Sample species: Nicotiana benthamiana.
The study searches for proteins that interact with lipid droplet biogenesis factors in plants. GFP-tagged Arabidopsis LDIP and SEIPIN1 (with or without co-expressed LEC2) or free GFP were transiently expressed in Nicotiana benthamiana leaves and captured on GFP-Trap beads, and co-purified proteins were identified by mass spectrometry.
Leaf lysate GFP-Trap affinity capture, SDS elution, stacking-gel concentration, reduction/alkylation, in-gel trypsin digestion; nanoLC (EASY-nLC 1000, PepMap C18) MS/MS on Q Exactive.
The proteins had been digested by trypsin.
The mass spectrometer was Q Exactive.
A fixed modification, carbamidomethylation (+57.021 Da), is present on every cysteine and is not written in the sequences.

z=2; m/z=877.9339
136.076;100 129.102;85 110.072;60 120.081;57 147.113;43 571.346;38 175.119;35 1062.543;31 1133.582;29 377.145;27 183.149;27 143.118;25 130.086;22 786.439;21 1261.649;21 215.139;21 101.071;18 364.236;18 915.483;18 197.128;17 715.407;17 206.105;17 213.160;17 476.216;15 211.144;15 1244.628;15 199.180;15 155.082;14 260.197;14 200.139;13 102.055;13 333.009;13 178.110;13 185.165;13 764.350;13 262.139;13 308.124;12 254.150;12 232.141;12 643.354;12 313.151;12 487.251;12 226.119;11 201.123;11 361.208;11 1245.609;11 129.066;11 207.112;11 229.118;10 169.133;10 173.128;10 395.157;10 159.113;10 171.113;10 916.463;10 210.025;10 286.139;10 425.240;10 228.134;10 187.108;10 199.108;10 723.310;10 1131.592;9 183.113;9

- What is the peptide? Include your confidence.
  {"SGYSVQAFEAGSPLVDK": 0.99}

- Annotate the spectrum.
  immonium Q = 101.071 | immonium E = 102.055 | immonium F = 120.081 | int. AG = 129.066 | y(1)-18 = 129.102 | y(1)-17 = 130.086 | immonium Y = 136.076 | y(1) = 147.113 | int. SV-28 = 159.113 | int. PL-28 = 183.149 | int. LV-28 = 185.165 | int. SV = 187.108 | int. VQ-28 = 200.139 | int. PL = 211.144 | int. LV = 213.160 | int. VQ = 228.134 | y(2) = 262.139 | b(3) = 308.124 | int. AGSP = 313.151 | y(3) = 361.208 | b(4)-18 = 377.145 | b(4) = 395.157 | int. PLVD = 425.240 | b(5)-18 = 476.216 | y(5) = 571.346 | y(7) = 715.407 | y(8) = 786.439 | y(9) = 915.483 | y(10) = 1062.543 | y(11) = 1133.582 | y(12)-17 = 1244.628 | y(12) = 1261.649